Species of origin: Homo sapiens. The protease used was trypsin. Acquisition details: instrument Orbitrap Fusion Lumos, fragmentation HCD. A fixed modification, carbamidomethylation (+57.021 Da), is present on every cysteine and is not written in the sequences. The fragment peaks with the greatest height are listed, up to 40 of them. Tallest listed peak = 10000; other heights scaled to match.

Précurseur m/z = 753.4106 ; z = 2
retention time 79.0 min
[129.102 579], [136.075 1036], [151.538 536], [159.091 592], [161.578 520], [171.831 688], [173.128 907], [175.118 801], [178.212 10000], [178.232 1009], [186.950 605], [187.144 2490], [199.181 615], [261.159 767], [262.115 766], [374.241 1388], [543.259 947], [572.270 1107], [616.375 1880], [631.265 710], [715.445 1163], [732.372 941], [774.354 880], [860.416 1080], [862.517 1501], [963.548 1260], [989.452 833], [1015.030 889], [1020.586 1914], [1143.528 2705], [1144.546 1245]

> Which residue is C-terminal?
Lysine [K].

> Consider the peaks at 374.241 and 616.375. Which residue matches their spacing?
The spacing comes out at 242.134. That corresponds to lysine (K) with a diglycine remnant of ubiquitin, residue mass 242.138.

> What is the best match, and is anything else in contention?
* (-17.03)-QIFNGTFVK(+114.04)LNK (0.99)

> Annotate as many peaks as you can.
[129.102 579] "y1-H2O", [136.075 1036] "?", [151.538 536] "?", [159.091 592] "?", [161.578 520] "?", [171.831 688] "?", [173.128 907] "?", [175.118 801] "?", [178.212 10000] "?", [178.232 1009] "?", [186.950 605] "?", [187.144 2490] "?", [199.181 615] "?", [261.159 767] "y2", [262.115 766] "?", [374.241 1388] "y3", [543.259 947] "b5", [572.270 1107] "?", [616.375 1880] "y4", [631.265 710] "?", [715.445 1163] "y5", [732.372 941] "?", [774.354 880] "b7-NH3", [860.416 1080] "?", [862.517 1501] "y6", [963.548 1260] "y7", [989.452 833] "?", [1015.030 889] "?", [1020.586 1914] "y8", [1143.528 2705] "?", [1144.546 1245] "?"

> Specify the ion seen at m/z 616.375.
The identity of the m/z 616.375 peak is y4: the last 4 residues (KLNK), charge 1+.

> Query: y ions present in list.
y2, y3, y4, y5, y6, y7 and y8.

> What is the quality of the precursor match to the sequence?
Since the calculated m/z is 753.4092, the error works out to +1.9 ppm.

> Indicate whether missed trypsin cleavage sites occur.
The peptide contains none.